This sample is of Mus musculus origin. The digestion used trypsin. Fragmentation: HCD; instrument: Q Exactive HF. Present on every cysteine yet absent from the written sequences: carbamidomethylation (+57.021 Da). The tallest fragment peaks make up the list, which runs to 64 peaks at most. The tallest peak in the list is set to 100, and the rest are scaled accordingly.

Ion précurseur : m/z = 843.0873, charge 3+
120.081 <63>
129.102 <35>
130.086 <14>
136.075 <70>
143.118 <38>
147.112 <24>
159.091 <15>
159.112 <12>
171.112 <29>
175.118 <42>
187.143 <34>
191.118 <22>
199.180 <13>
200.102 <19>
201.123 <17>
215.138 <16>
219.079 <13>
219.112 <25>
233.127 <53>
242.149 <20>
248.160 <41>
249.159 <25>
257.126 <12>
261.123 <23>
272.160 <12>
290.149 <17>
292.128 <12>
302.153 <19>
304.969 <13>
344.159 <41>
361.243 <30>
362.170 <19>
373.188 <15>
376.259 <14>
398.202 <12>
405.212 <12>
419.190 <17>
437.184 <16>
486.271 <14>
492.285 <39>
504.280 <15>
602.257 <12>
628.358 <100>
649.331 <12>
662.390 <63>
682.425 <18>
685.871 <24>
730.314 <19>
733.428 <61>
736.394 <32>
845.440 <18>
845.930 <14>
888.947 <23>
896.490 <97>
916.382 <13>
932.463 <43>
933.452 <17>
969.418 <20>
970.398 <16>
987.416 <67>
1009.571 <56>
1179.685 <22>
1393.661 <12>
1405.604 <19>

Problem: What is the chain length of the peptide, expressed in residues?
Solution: Number of residues: 24.

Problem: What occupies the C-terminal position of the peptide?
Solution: K = lysine.

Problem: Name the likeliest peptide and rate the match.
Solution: AVDGMQQEGAPYTGILYAGIMLTK (99%)

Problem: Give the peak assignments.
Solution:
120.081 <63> ?
129.102 <35> y1-H2O
130.086 <14> y1-NH3
136.075 <70> imm Y
143.118 <38> a2
147.112 <24> y1
159.091 <15> ?
159.112 <12> ?
171.112 <29> b2
175.118 <42> ?
187.143 <34> int. LT-CO
191.118 <22> ?
199.180 <13> ?
200.102 <19> ?
201.123 <17> ?
215.138 <16> int. LT
219.079 <13> ?
219.112 <25> ?
233.127 <53> int. PY-CO
242.149 <20> int. AGI
248.160 <41> y2
249.159 <25> ?
257.126 <12> int. QQ
261.123 <23> int. PY
272.160 <12> int. TGI
290.149 <17> ?
292.128 <12> int. YAG
302.153 <19> int. GIM
304.969 <13> ?
344.159 <41> int. PYT-H2O
361.243 <30> y3
362.170 <19> int. PYT
373.188 <15> int. AGIM
376.259 <14> ?
398.202 <12> ?
405.212 <12> int. LYAG
419.190 <17> int. PYTG
437.184 <16> ?
486.271 <14> ?
492.285 <39> y4
504.280 <15> ?
602.257 <12> b6
628.358 <100> ?
649.331 <12> ?
662.390 <63> y6
682.425 <18> ?
685.871 <24> ?
730.314 <19> b7
733.428 <61> y7
736.394 <32> ?
845.440 <18> ?
845.930 <14> ?
888.947 <23> ?
896.490 <97> y8
916.382 <13> b9
932.463 <43> ?
933.452 <17> ?
969.418 <20> b10-H2O
970.398 <16> b10-NH3
987.416 <67> b10
1009.571 <56> y9
1179.685 <22> y11
1393.661 <12> ?
1405.604 <19> b14

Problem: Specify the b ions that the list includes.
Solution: b2, b6, b7, b9, b10 and b14.

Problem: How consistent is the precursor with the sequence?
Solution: The theoretical value, m/z 843.0906, yields a relative error of -3.9 ppm.

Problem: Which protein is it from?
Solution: Trifunctional purine biosynthetic protein adenosine-3 (Gart, Q64737), residues 258 to 281.

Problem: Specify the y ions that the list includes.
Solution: y1, y2, y3, y4, y6, y7, y8, y9 and y11.